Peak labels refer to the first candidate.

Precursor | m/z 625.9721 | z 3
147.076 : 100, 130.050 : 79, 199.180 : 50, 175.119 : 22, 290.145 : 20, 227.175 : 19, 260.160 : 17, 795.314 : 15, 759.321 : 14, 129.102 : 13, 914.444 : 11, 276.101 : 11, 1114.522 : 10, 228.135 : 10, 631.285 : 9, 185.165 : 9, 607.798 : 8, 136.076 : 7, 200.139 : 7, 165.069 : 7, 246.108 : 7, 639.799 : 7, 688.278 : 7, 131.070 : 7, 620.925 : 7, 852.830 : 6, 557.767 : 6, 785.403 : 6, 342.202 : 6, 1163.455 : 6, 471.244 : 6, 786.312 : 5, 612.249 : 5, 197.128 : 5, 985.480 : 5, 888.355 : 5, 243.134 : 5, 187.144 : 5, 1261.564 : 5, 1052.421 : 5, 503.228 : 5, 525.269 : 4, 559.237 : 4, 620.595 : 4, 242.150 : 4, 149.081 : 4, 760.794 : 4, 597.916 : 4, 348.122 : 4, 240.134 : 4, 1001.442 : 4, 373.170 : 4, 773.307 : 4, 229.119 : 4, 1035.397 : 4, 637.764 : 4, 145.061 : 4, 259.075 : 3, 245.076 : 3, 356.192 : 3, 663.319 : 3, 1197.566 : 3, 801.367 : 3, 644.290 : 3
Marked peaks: 130.050 (y(1)-NH3), 147.076 (y(1)), 199.180 (a(2)), 200.139 (int. LN-CO), 227.175 (b(2)), 228.135 (int. LN), 229.119 (int. LD), 242.150 (y(2)-H2O), 243.134 (y(2)-NH3), 245.076 (int. DE), 260.160 (y(2)), 276.101 (int. M(+15.99)Q), 342.202 (b(3)), 348.122 (int. AEM(+15.99)), 356.192 (y(3)-H2O), 373.170 (int. DEK), 471.244 (b(4)), 503.228 (int. M(+15.99)QLN), 557.767 (b(10)²⁺), 631.285 (b(11)²⁺), 785.403 (b(7)), 914.444 (b(8)), 985.480 (b(9)), 1114.522 (b(10)), 1197.566 (b(11)-CH4SO), 1261.564 (b(11))
First choice: LLDEKDAEAEM(+15.99)QLNIQ (99%)
PTMs: oxidation on M11
Monoisotopic mass: 1874.8932 Da
Error: +0.7 ppm
Share of listed intensity explained: 61%
Organism: Marchantia polymorpha
Cleavage: one end was not made by the enzyme
Stretches of unproven order: K5-A7, Q12-N14

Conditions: Organism(s): Marchantia polymorpha. The proteins had been digested by trypsin. Instrument: Orbitrap Exploris 480; fragmentation: HCD.